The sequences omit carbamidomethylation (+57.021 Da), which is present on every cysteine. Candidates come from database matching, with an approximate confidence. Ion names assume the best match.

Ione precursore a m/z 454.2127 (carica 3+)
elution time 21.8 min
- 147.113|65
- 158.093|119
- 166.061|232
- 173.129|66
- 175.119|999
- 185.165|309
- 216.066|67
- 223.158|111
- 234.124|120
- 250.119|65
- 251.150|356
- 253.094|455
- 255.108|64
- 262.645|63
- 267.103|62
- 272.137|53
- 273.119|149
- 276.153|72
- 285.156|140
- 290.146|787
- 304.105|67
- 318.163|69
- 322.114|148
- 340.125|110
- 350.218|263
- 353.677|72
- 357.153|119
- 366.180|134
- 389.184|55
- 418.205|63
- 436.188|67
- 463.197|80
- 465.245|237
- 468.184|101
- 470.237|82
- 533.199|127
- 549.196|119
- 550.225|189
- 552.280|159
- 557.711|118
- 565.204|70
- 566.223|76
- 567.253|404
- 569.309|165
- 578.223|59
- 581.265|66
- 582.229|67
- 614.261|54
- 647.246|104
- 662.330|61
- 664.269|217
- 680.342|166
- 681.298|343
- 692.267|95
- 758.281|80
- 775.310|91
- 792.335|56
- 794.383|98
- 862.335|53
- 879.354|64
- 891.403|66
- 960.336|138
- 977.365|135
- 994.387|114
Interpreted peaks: {"y1 +R": 175.119, "y2 +D": 290.146, "y4 +NY": 567.253, "y5 +N": 681.298, "b3 +VIH": 350.218, "b4 +D": 465.245, "b5 +S": 552.280, "b6 +Q": 680.342, "b7 +N": 794.383, "y1-NH3": 158.093, "y2-H2O": 272.137, "y2-NH3": 273.119, "y3-NH3": 436.188, "y4-NH3": 550.225, "y5-NH3": 664.269, "y6-NH3": 792.335, "y7-NH3": 879.354, "y8-NH3": 994.387, "y9-NH3 2+": 566.223, "b6-H2O": 662.330, "b7-NH3 2+": 389.184, "b8-NH3": 891.403, "a2": 185.165, "internal-IH-CO": 223.158, "internal-IH": 251.150, "internal-HD": 253.094, "internal-HDS-H2O": 322.114, "internal-HDS": 340.125, "internal-QNN": 357.153, "internal-IHD": 366.180, "internal-HDSQ": 468.184}
Best candidate: VIHDSQNNYDR (prob. 99%)
PTMs: none
Molecular formula: C56H85N19O21
Mass error: -0.3 ppm
Explained intensity: 69%
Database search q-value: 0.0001
Protein: Vitellogenin (VG, Q27309)
Observed mass: 1359.616 Da

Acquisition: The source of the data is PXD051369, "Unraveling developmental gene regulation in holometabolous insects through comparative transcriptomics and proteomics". The biological material was derived from Bombyx mori. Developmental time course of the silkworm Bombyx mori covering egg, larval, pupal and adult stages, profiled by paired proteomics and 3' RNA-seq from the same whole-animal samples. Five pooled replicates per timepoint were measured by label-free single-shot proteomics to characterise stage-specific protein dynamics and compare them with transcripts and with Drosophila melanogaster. Sample details: material: whole animal; time: egg, freshly laid (white); stage: egg. The digestion used trypsin. Spectra were recorded on Orbitrap Exploris 480 using HCD fragmentation.